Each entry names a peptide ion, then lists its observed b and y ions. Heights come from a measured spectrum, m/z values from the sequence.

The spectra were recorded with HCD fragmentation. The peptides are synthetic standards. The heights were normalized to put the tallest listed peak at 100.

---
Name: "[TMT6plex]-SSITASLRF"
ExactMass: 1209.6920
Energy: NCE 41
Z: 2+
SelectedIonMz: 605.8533
msms:
  894.504: 24  # y8
  889.519: 22  # b7
  807.472: 12  # y7
  776.435: 100  # b6
  694.388: 19  # y6
  689.403: 93  # b5
  618.366: 86  # b4
  593.341: 10  # y5
  523.314: 27  # b8(2+)
  522.303: 7  # y4
  517.318: 78  # b3
  435.271: 8  # y3
  404.234: 46  # b2
  322.187: 9  # y2
  317.202: 29  # b1
  166.086: 10  # y1

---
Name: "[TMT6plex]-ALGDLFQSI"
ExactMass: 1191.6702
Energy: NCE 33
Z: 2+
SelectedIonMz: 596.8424
msms:
  1061.583: 2  # b8
  974.551: 19  # b7
  846.492: 52  # b6
  699.424: 100  # b5
  586.340: 46  # b4
  414.291: 3  # b2
  347.193: 5  # y3
  219.134: 27  # y2
  132.102: 10  # y1

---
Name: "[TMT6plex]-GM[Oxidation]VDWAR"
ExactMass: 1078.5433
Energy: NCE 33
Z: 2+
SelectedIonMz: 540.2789
msms:
  905.439: 4  # b6
  834.402: 5  # b5
  648.322: 34  # b4
  646.331: 3  # y5
  547.262: 2  # y4
  434.227: 3  # b2
  432.235: 100  # y3
  287.192: 2  # b1
  246.156: 2  # y2
  175.119: 35  # y1

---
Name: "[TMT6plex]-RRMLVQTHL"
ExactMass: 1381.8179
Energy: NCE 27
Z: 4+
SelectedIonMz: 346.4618
msms:
  557.839: 65  # b7(2+)
  507.316: 100  # b6(2+)
  498.267: 5  # y4
  443.286: 32  # b5(2+)
  417.915: 27  # b8(3+)
  393.752: 11  # b4(2+)
  372.229: 54  # b7(3+)
  370.208: 14  # y3
  338.546: 86  # b6(3+)
  337.210: 5  # b3(2+)
  295.860: 8  # b5(3+)
  271.690: 5  # b2(2+)
  269.161: 22  # y2
  262.837: 16  # b4(3+)
  225.142: 8  # b3(3+)
  181.462: 8  # b2(3+)
  132.102: 59  # y1

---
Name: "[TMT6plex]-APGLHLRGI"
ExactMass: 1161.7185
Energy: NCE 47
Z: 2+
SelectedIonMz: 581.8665
msms:
  862.526: 29  # y8
  818.509: 3  # b6
  765.473: 6  # y7
  705.424: 11  # b5
  595.367: 10  # y5
  568.366: 100  # b4
  458.309: 13  # y4
  455.282: 36  # b3
  398.260: 2  # b2
  353.216: 17  # b5(2+)
  345.224: 12  # y3
  301.207: 60  # b1
  298.187: 3  # y5(2+)
  132.102: 2  # y1

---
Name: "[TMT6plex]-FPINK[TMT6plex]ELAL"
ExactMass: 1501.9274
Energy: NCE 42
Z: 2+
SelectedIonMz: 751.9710
msms:
  1187.719: 1  # b6
  1126.703: 28  # y8
  916.567: 13  # y6
  802.524: 10  # y5
  701.418: 10  # b4
  686.424: 10  # b8(2+)
  650.905: 9  # b7(2+)
  594.363: 29  # b6(2+)
  587.375: 10  # b3
  529.842: 5  # b5(2+)
  474.291: 13  # b2
  377.239: 100  # b1
  203.139: 2  # y2
  132.102: 1  # y1